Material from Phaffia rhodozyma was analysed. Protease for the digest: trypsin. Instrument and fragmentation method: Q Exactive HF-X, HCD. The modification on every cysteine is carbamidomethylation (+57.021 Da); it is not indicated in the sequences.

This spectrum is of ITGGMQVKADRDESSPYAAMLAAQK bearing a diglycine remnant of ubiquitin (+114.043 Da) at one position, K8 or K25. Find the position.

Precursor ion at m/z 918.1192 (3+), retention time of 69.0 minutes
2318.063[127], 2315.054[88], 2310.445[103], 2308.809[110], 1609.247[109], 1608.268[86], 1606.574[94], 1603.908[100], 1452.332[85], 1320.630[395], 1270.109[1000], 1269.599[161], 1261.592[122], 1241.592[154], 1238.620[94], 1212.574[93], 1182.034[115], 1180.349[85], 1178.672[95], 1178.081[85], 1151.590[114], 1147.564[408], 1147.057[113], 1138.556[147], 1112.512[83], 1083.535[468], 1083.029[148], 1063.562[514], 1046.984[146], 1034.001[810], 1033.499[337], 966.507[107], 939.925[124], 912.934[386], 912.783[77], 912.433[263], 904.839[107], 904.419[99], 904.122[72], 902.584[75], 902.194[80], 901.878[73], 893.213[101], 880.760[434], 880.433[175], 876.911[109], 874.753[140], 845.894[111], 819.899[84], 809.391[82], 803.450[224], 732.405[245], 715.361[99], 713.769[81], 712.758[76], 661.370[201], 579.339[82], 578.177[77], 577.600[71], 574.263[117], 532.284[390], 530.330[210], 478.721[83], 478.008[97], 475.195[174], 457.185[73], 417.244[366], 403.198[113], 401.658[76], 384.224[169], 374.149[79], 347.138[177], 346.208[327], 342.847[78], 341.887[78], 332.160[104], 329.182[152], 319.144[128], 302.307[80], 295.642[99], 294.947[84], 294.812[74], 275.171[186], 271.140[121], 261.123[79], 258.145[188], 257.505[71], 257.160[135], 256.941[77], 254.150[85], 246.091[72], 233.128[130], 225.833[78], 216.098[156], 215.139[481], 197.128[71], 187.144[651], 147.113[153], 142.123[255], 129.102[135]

Result: site K8, ITGGMQVK[+114.0429]ADRDESSPYAAMLAAQK. When tested against y4 at 417.244, y10++ at 532.284 and y10 at 1063.562, the placement at K8 holds and the placement at K25 does not.

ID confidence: firm, 99%
Peak assignments: y1-H2O 129.102 | y1 147.113 | a2 187.144 | b2-H2O 197.128 | b2 215.139 | int(TGG) 216.098 | int(GGM) 246.091 | b3-H2O 254.150 | y2-H2O 257.160 | y2-NH3 258.145 | int(AAQ) 271.140 | y2 275.171 | b4 329.182 | int(PYA) 332.160 | y3 346.208 | int(TGGM) 347.138 | int(GGMQ) 374.149 | int(LAAQ) 384.224 | int(PYAA) 403.198 | y4 417.244 | y5 530.330 | y10++ 532.284 | y6 661.370 | y7 732.405 | y8 803.450 | y16++ 876.911 | y17++ 912.433 | y17++ M+1 912.934 | y9 966.507 | y18++ 1033.499 | y18++ M+1 1034.001 | y10 1063.562 | y19++ 1083.029 | y20-NH3++ 1138.556 | y20++ 1147.057 | y21++ 1212.574 | y23++ 1269.599 | b21-H2O 2318.063